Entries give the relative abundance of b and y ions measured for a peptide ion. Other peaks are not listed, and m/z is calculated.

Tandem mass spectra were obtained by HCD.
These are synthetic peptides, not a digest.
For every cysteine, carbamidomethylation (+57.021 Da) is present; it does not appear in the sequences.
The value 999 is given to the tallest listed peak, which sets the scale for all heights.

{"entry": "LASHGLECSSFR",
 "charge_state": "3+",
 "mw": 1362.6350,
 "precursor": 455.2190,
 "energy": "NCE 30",
 "mz_array": [175.119, 185.128, 290.166, 322.187, 328.645, 354.687, 409.219, 466.241, 496.251, 546.748, 579.325, 590.264, 595.269, 625.783, 656.282, 708.367, 785.325, 898.409, 955.430],
 "intensity_array": [280, 110, 24, 206, 92, 38, 535, 244, 999, 575, 203, 300, 265, 547, 630, 287, 303, 102, 646],
 "ann": ["y1", "b2", "b6++", "y2", "y5++", "b7++", "y3", "b5", "y4", "y9++", "b6", "y10++", "b11++", "y11++", "y5", "b7", "y6", "y7", "y8"]}

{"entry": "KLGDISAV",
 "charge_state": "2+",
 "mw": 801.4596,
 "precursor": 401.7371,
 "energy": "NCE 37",
 "mz_array": [118.086, 189.123, 242.186, 299.208, 414.235, 527.319, 614.351, 685.388],
 "intensity_array": [999, 287, 48, 100, 549, 105, 61, 36],
 "ann": ["y1", "y2", "b2", "b3", "b4", "b5", "b6", "b7"]}

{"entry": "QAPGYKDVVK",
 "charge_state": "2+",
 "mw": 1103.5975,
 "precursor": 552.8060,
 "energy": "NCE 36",
 "mz_array": [147.113, 200.103, 246.181, 297.156, 345.250, 376.221, 404.732, 453.258, 460.277, 479.753, 488.777, 588.372, 751.435, 808.456, 859.431, 905.509, 958.499, 976.546],
 "intensity_array": [527, 290, 146, 18, 141, 15, 46, 856, 183, 18, 55, 168, 137, 383, 14, 999, 51, 58],
 "ann": ["y1", "b2", "y2", "b3", "y3", "y6++", "y7++", "y8++", "y4", "b9++", "y9++", "y5", "y6", "y7", "b8", "y8", "b9", "y9"]}

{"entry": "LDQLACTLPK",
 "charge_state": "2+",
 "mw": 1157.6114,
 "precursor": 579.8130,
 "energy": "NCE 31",
 "mz_array": [147.113, 229.118, 244.166, 357.177, 357.250, 458.297, 465.758, 470.261, 523.271, 541.298, 618.328, 689.365, 802.449, 930.508, 1045.535],
 "intensity_array": [139, 323, 828, 540, 98, 109, 24, 77, 55, 75, 567, 999, 693, 238, 320],
 "ann": ["y1", "b2", "y2", "b3", "y3", "y4", "y8++", "b4", "y9++", "b5", "y5", "y6", "y7", "y8", "y9"]}